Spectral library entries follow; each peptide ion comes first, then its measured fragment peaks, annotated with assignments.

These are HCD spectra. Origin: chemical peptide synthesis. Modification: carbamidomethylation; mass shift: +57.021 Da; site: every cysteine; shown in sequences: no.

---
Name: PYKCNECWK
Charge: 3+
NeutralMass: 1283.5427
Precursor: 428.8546
masses: [129.102,130.065,130.086,133.043,136.076,147.113,159.092,203.103,231.097,233.128,261.124,275.125,292.165,301.126,309.639,314.213,319.122,323.636,332.149,333.192,347.117,368.903,370.821,382.672,388.158,389.217,396.671,398.518,417.176,422.588,422.851,423.181,423.579,448.674,452.196,462.688,476.686,493.223,504.207,512.720,547.217,549.249,555.728,569.728,576.732,578.239,578.731,579.332,585.248,585.741,594.252,604.254,622.265,627.418,646.264,695.278,736.310,775.307,855.311,878.332,879.313,896.339,952.366,1041.389]
heights: [312,26,66,31,51,107,86,25,33,124,31,23,89,22,75,39,26,45,24,74,22,19,42,31,20,15,34,19,25,21,107,189,24,17,23,30,31,196,42,320,18,69,76,33,16,17,69,28,43,84,1000,68,118,97,40,15,85,16,17,23,20,244,29,18]
ann: ["y1-H2O",null,"y1-NH3","immonium C(cam)","immonium Y","y1","immonium W",null,null,"a2","b2","b4^2","internal-YK",null,null,null,"internal-CW-CO","b5-NH3^2","b5^2","y2","internal-CW",null,null,null,"b6-NH3^2","b3","b6^2",null,null,null,"precursor-H2O^3","precursor-NH3^3",null,"y6^2","internal-YKC",null,"b7^2","y3","y7-NH3^2","y7^2",null,"b4",null,"b8^2",null,null,null,null,"y8-H2O^2","y8-NH3^2","y8^2","y4-H2O","y4",null,"b5-NH3",null,"y5","b6-NH3",null,"y6-H2O","y6-NH3","y6","b7",null]
ID confidence: 99%

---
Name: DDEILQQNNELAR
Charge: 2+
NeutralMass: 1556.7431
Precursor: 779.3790
masses: [102.055,129.102,131.118,175.119,185.056,197.128,199.109,199.180,203.066,213.051,215.138,217.081,227.175,229.129,231.061,242.149,243.134,244.093,245.076,246.156,277.085,324.082,332.108,341.108,342.092,344.145,358.134,359.238,360.104,390.169,427.183,428.167,445.193,451.160,455.174,468.183,469.166,471.223,473.188,477.742,478.235,488.281,525.767,597.224,602.328,699.344,710.316,716.367,810.387,826.413,827.399,844.425,866.528,937.453,938.437,954.475,955.457,972.485,1050.531,1067.557,1068.547,1085.297,1085.568,1198.638]
heights: [136,33,25,228,92,54,27,50,173,29,38,27,32,32,774,53,57,31,100,133,39,26,94,25,111,23,23,111,1000,86,48,25,61,25,37,34,47,25,174,52,30,44,25,46,97,55,37,254,24,59,114,483,27,49,43,94,252,608,61,25,58,30,696,76]
ann: ["immonium E",null,null,"y1",null,null,null,"internal-IL-CO","a2","b2-H2O","internal-EI-CO","internal-DE-CO","internal-IL","y2-NH3","b2","internal-LQ","internal-EI","internal-NE","internal-DE","y2",null,null,"a3",null,"b3-H2O",null,"internal-NNE","y3","b3",null,null,null,"a4",null,"b4-H2O",null,null,null,"b4","y8-H2O^2","y8-NH3^2","y4",null,null,"y5","y6-NH3",null,"y6",null,"y7-H2O","y7-NH3","y7",null,null,null,"y8-H2O","y8-NH3","y8",null,"y9-H2O","y9-NH3",null,"y9",null]
ID confidence: 99%